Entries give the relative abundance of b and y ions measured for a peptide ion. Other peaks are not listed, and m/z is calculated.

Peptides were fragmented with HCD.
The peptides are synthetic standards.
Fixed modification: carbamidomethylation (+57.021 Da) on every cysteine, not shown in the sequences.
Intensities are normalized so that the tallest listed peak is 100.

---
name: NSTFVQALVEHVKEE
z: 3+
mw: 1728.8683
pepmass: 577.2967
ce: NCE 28
m_z: [148.060, 202.082, 277.103, 303.130, 321.166, 385.688, 405.198, 435.222, 491.764, 504.266, 527.282, 549.267, 591.312, 640.846, 714.380, 764.904, 770.368, 808.420, 869.436, 982.520, 1053.557, 1181.616, 1280.684]
RelativeIntensity: [17, 49, 6, 7, 4, 3, 24, 11, 7, 48, 32, 3, 63, 100, 97, 73, 20, 20, 24, 15, 19, 10, 4]
annotation: ["y1", "b2", "y2", "b3", "y5²⁺", "y6²⁺", "y3", "y7²⁺", "y8²⁺", "y4", "y9²⁺", "b5", "y10²⁺", "y11²⁺", "y12²⁺", "y13²⁺", "y6", "y14²⁺", "y7", "y8", "y9", "y10", "y11"]

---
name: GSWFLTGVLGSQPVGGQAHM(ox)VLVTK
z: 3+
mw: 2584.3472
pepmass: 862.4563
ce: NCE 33
m_z: [145.061, 147.113, 248.160, 331.140, 347.229, 422.241, 457.760, 460.313, 478.208, 550.300, 559.381, 578.811, 591.293, 628.345, 676.871, 692.340, 706.417, 740.901, 749.362, 784.417, 812.927, 843.476, 848.430, 869.469, 914.513, 919.004, 947.514, 961.514, 998.038, 1042.571, 1054.580, 1099.593, 1105.568, 1128.115, 1156.614, 1255.683, 1352.735, 1480.794, 1567.826, 1624.848, 1737.932]
RelativeIntensity: [7, 18, 72, 84, 41, 3, 2, 29, 41, 3, 14, 16, 16, 9, 100, 8, 12, 5, 7, 15, 44, 14, 9, 44, 12, 11, 19, 4, 24, 6, 9, 12, 14, 3, 37, 7, 96, 3, 3, 8, 2]
annotation: ["b2", "y1", "y2", "b3", "y3", "y7²⁺", "y8²⁺", "y4", "b4", "y10²⁺", "y5", "y11²⁺", "b5", "y12²⁺", "y13²⁺", "b6", "y6", "y14²⁺", "b7", "y15²⁺", "y16²⁺", "y7", "b8", "y17²⁺", "y8", "y18²⁺", "y19²⁺", "b9", "y20²⁺", "y9", "y21²⁺", "y10", "b11", "y22²⁺", "y11", "y12", "y13", "y14", "y15", "y16", "y17"]

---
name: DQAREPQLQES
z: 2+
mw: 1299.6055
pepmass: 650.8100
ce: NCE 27
m_z: [106.050, 235.092, 244.093, 363.151, 413.196, 469.738, 471.231, 476.235, 533.767, 593.297, 598.289, 600.274, 701.346, 825.385, 938.469, 1057.527, 1066.528]
RelativeIntensity: [26, 18, 28, 24, 53, 52, 24, 13, 50, 14, 76, 48, 18, 83, 100, 16, 55]
annotation: ["y1", "y2", "b2", "y3", "b7²⁺", "b8²⁺", "b4", "y4", "b9²⁺", "y10²⁺", "b10²⁺", "b5", "y6", "b7", "b8", "y9", "b9"]

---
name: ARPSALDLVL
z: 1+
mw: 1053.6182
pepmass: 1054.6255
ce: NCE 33
m_z: [228.146, 412.230, 483.267, 596.352, 711.378, 824.462, 827.487, 923.531]
RelativeIntensity: [12, 2, 3, 4, 100, 8, 5, 9]
annotation: ["b2", "b4", "b5", "b6", "b7", "b8", "y8", "b9"]

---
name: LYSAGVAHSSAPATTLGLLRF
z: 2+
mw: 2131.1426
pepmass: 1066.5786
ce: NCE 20
m_z: [322.187, 364.187, 435.271, 591.314, 605.377, 662.351, 718.461, 735.907, 771.425, 799.410, 819.509, 820.960, 849.470, 884.989, 886.442, 920.556, 928.505, 973.474, 984.039, 991.594, 1010.037, 1044.511, 1088.646, 1159.683, 1212.601, 1246.715, 1313.648, 1333.747, 1470.806, 1527.780, 1541.844, 1697.886, 1697.933, 1810.970]
RelativeIntensity: [9, 5, 11, 25, 14, 26, 5, 18, 38, 64, 9, 8, 33, 24, 45, 7, 67, 33, 38, 8, 5, 87, 100, 28, 7, 43, 9, 62, 55, 10, 42, 6, 6, 7]
annotation: ["y2", "b3", "y3", "b6", "y5", "b7", "y6", "y14²⁺", "y15²⁺", "b8", "y7", "y16²⁺", "y17²⁺", "y18²⁺", "b9", "y8", "y19²⁺", "b10", "b20²⁺", "y9", "y20²⁺", "b11", "y10", "y11", "b13", "y12", "b14", "y13", "y14", "b16", "y15", "b18", "y17", "b19"]

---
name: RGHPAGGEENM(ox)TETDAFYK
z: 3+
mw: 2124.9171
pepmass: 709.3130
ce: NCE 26
m_z: [147.113, 214.130, 260.143, 288.654, 310.176, 317.164, 351.189, 381.686, 446.207, 457.245, 487.727, 503.228, 519.279, 528.282, 561.245, 576.300, 576.746, 618.266, 627.270, 633.322, 643.309, 682.787, 691.791, 742.315, 744.356, 762.364, 799.829, 804.330, 835.347, 873.399, 888.375, 891.407, 908.881, 956.905, 974.447, 990.413, 1005.450, 1121.482, 1235.525, 1364.568]
RelativeIntensity: [14, 7, 16, 8, 36, 8, 70, 26, 36, 18, 2, 68, 19, 24, 13, 7, 100, 30, 38, 8, 12, 16, 46, 11, 45, 19, 24, 10, 29, 50, 52, 31, 27, 9, 81, 14, 17, 15, 14, 3]
annotation: ["y1", "b2", "b5²⁺", "b6²⁺", "y2", "b7²⁺", "b3", "b8²⁺", "b9²⁺", "y3", "y8²⁺", "b10²⁺", "b5", "y4", "y9²⁺", "b6", "b11²⁺", "y10²⁺", "b12²⁺", "b7", "y5", "y11²⁺", "b13²⁺", "b14²⁺", "y6", "b8", "b15²⁺", "y14²⁺", "b16²⁺", "y7", "y16²⁺", "b9", "b17²⁺", "y17²⁺", "y8", "b18²⁺", "b10", "y9", "y10", "y11"]

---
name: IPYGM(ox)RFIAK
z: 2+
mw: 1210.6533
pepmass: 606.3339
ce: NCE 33
m_z: [147.113, 211.144, 218.150, 441.221, 501.266, 549.792, 838.460, 881.434, 1001.524, 1065.555, 1098.576]
RelativeIntensity: [43, 10, 15, 8, 11, 100, 16, 10, 29, 4, 16]
annotation: ["y1", "b2", "y2", "b7²⁺", "y8²⁺", "y9²⁺", "y7", "b7", "y8", "b9", "y9"]

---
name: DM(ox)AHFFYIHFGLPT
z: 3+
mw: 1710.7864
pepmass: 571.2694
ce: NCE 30
m_z: [120.066, 217.118, 263.070, 334.107, 383.155, 464.687, 471.166, 589.758, 618.234, 663.292, 691.803, 748.345, 765.302, 928.366, 1041.450, 1178.509]
RelativeIntensity: [3, 64, 6, 3, 1, 1, 7, 38, 5, 14, 100, 32, 6, 11, 18, 2]
annotation: ["y1", "y2", "b2", "b3", "b6²⁺", "b7²⁺", "b4", "b9²⁺", "b5", "b10²⁺", "b11²⁺", "b12²⁺", "b6", "b7", "b8", "b9"]

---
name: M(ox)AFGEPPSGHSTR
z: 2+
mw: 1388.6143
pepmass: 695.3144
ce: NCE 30
m_z: [219.080, 276.167, 363.199, 366.148, 371.186, 419.712, 423.170, 552.212, 586.278, 741.364, 838.417, 967.459, 1024.481, 1171.549, 1242.586]
RelativeIntensity: [17, 1, 2, 16, 2, 28, 4, 7, 2, 9, 100, 5, 25, 12, 1]
annotation: ["b2", "y2", "y3", "b3", "y7²⁺", "y8²⁺", "b4", "b5", "y11²⁺", "y7", "y8", "y9", "y10", "y11", "y12"]